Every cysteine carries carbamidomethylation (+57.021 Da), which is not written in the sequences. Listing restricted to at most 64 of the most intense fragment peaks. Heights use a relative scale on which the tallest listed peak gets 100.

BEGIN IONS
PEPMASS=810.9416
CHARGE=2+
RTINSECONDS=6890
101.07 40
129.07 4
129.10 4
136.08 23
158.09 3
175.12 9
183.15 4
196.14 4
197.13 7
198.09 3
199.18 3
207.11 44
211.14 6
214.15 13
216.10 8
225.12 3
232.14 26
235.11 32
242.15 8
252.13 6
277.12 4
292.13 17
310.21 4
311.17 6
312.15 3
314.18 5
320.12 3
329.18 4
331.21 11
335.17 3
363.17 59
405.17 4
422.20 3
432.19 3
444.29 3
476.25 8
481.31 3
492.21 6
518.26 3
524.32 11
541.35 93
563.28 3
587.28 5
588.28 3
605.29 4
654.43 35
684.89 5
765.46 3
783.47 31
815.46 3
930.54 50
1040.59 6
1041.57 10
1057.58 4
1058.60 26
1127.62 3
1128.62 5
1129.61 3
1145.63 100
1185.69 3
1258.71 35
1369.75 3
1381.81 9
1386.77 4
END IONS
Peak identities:
175.12: y1 +R
232.14: y2 +G
331.21: y3 +V
444.29: y4 +I
541.35: y5 +P
654.43: y6 +I
783.47: y7 +E
930.54: y8 +F
1058.60: y9 +Q
1145.63: y10 +S
1258.71: y11 +I
1386.77: y12 +Q
235.11: b2 +AY
363.17: b3 +Q
476.25: b4 +I
563.28: b5 +S
158.09: y1-NH3
314.18: y3-NH3
524.32: y5-NH3
765.46: y7-H2O
1040.59: y9-H2O
1041.57: y9-NH3
1127.62: y10-H2O
1369.75: y12-NH3
684.89: y12-H2O^2
207.11: a2
335.17: a3
183.15: int. IP-CO
198.09: int. SQ-H2O
211.14: int. IP
214.15: int. QI-CO
216.10: int. SQ
242.15: int. QI
277.12: int. FE
292.13: int. YQ
310.21: int. PIV
311.17: int. QIS-H2O
329.18: int. QIS
492.21: int. SQFE
518.26: int. QFEI
101.07: immonium Q
136.08: immonium Y
Interpretation: AYQISQFEIPIVGR
Confidence: confident
PTMs: none
Intensity explained: 90%
Cleavages seen: 12 of 13
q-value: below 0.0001
Order not fixed by the main ion series: A1-Y2

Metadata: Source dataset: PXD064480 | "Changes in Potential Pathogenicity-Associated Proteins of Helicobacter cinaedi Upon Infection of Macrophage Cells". The sample derives from Helicobacter cinaedi CCUG 18818 = ATCC BAA-847. Sample details: strain: ATCC BAA-847. For digestion, trypsin was used. Instrument of acquisition: Q Exactive HF.